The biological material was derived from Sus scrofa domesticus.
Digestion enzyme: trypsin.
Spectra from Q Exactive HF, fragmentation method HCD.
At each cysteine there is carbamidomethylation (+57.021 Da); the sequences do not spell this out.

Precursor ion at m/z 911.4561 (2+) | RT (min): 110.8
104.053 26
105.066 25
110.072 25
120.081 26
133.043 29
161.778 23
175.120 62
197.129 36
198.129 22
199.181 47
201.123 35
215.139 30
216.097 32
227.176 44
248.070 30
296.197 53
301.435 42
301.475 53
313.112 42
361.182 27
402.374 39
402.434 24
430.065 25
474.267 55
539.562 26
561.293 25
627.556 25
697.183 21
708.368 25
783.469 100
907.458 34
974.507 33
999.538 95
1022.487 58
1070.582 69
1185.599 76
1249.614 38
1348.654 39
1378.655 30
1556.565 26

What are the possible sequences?
- LLSCYDASEPLVLGER 99%

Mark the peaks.
immonium C(cam) = 133.04, y1 = 175.12, a2 = 199.18, int. LS = 201.12, b2 = 227.18, int. SC = 248.07, b3-H2O = 296.20, y3 = 361.18, y4 = 474.27, y7 = 783.47, y9 = 999.54, y10 = 1070.58, y11 = 1185.60, b12 = 1348.65